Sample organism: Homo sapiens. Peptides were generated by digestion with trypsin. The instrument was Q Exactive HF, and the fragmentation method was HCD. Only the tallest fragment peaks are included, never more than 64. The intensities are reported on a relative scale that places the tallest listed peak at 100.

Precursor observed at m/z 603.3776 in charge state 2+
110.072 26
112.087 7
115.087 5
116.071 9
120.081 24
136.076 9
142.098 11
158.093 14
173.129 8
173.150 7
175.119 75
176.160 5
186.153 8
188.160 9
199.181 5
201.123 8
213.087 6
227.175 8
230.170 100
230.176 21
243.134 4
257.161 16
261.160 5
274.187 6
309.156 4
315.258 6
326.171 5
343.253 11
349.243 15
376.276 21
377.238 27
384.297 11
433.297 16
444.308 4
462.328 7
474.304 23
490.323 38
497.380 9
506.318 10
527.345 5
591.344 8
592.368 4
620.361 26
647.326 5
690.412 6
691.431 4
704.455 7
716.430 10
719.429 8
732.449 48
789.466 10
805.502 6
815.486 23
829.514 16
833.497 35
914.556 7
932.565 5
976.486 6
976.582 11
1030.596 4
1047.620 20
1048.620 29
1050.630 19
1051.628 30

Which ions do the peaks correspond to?
- y1, 175.119
- y2, 274.187
- y4, 474.304
- y6, 716.430
- y7, 829.514
- b1, 377.238
- b2, 490.323
- b4, 732.449
- b5, 833.497
- b6, 932.565
- y1-NH3, 158.093
- y2-NH3, 257.161
- b5-H2O, 815.486
- b6-H2O, 914.556
- a1, 349.243
- a2, 462.328
- a4, 704.455
- a5, 805.502
- int(TV-CO), 173.129
- int(LL-CO), 199.181
- int(TV), 201.123
- int(LL), 227.175
- int(LE), 243.134
- imm R-NH3, 112.087
- imm F, 120.081
- intact tag, 230.170

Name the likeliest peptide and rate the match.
{"[+229.1629]-FLLETVVR": "firm"}

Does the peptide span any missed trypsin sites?
None were missed.

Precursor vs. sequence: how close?
Against the calculated m/z of 603.3764, the error is +2.0 ppm.

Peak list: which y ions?
y1, y2, y4, y6 and y7.